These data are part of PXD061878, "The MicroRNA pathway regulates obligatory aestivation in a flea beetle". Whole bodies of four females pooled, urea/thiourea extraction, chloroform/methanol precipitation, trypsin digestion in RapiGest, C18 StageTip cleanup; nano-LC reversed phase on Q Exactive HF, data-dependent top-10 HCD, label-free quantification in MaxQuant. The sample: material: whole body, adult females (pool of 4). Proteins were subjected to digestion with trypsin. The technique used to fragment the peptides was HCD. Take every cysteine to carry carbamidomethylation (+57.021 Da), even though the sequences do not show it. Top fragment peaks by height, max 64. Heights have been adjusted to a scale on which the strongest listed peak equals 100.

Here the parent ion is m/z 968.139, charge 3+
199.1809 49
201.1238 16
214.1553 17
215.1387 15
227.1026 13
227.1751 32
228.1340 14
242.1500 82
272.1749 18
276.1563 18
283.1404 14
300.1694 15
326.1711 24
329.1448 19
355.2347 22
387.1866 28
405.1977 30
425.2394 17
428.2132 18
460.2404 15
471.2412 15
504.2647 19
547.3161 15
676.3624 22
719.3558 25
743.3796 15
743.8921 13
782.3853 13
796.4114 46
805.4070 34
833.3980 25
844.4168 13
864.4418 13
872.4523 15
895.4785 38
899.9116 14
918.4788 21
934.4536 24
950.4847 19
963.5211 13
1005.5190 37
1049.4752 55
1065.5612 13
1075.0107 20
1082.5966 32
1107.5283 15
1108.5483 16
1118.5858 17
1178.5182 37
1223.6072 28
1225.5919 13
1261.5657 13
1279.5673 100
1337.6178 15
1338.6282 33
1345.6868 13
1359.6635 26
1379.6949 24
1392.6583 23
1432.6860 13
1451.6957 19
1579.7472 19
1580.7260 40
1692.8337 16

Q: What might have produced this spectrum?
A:
* IIEDPEVVVNDVGMITEDTNSQVEEK (high, 99%)

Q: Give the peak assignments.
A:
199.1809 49 a2
201.1238 16 n/a
214.1553 17 n/a
215.1387 15 IT internal
227.1026 13 PE internal
227.1751 32 b2
228.1340 14 QV internal
242.1500 82 n/a
272.1749 18 n/a
276.1563 18 y2
283.1404 14 n/a
300.1694 15 n/a
326.1711 24 PEV internal
329.1448 19 VND internal
355.2347 22 n/a
387.1866 28 y3-H2O
405.1977 30 y3
425.2394 17 PEVV internal
428.2132 18 VVND internal
460.2404 15 n/a
471.2412 15 b4
504.2647 19 y4
547.3161 15 n/a
676.3624 22 n/a
719.3558 25 y6
743.3796 15 n/a
743.8921 13 n/a
782.3853 13 n/a
796.4114 46 b7
805.4070 34 n/a
833.3980 25 y7
844.4168 13 n/a
864.4418 13 n/a
872.4523 15 n/a
895.4785 38 b8
899.9116 14 n/a
918.4788 21 n/a
934.4536 24 y8
950.4847 19 n/a
963.5211 13 n/a
1005.5190 37 n/a
1049.4752 55 y9
1065.5612 13 n/a
1075.0107 20 n/a
1082.5966 32 n/a
1107.5283 15 n/a
1108.5483 16 n/a
1118.5858 17 n/a
1178.5182 37 y10
1223.6072 28 b11
1225.5919 13 n/a
1261.5657 13 y11-H2O
1279.5673 100 y11
1337.6178 15 n/a
1338.6282 33 y24²⁺
1345.6868 13 n/a
1359.6635 26 n/a
1379.6949 24 b13
1392.6583 23 y12
1432.6860 13 n/a
1451.6957 19 precursor²⁺
1579.7472 19 n/a
1580.7260 40 y14
1692.8337 16 n/a

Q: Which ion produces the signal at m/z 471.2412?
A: What appears at m/z 471.2412 is b4, namely the first 4 residues (IIED), charge 1+.

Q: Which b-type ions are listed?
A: b2, b4, b7, b8, b11 and b13.

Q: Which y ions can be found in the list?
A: y2, y3, y4, y6, y7, y8, y9, y10, y11, y12, y14 and y24.

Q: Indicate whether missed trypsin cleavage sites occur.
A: No missed sites.